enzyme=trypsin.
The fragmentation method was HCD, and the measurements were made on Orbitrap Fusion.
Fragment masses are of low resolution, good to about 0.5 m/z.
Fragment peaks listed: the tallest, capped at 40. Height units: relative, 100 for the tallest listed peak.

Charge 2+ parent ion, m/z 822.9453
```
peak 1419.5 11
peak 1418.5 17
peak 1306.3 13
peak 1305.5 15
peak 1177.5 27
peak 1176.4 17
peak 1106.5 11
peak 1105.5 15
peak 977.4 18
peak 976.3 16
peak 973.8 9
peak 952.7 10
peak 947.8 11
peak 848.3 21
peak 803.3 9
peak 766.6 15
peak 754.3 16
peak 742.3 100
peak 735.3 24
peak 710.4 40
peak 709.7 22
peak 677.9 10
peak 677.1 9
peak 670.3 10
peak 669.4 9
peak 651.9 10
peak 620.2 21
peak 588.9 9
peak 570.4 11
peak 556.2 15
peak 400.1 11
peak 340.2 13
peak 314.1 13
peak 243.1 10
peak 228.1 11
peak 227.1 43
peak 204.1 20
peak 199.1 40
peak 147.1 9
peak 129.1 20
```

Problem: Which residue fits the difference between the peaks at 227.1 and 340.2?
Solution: A gap of 113.1 fits leucine or isoleucine (L/I), residue mass 113.1.

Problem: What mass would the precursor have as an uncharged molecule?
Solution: With 1.00728 as the proton mass, (m/z − 1.00728) × 2 = 1643.876 Da.

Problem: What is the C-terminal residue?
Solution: It is lysine (K).

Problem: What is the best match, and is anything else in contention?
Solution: IILEAEKIDGGSSQGK [confident]

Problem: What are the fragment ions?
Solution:
y(1)	147.1
y(2)	204.1
y(7)	620.2
y(8)	735.3
y(9)	848.3
y(10)	976.3
y(11)	1105.5
y(12)	1176.4
y(12)++	588.9
y(13)	1305.5
y(15)++	766.6
b(2)	227.1
b(3)	340.2
b(6)	669.4
b(11)++	570.4
y(1)-H2O	129.1
y(3)-H2O	314.1
a(2)	199.1
y(11) isotope	1106.5

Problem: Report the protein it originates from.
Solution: GTP-binding protein Rheb (rheb.L, Q7ZYE5), residues 163 to 178.

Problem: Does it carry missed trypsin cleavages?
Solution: Yes, 1; the enzyme did not cut after K7.

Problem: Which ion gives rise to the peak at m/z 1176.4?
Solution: The ion y(12) accounts for m/z 1176.4: the last 12 residues (AEKIDGGSSQGK), charge 1+.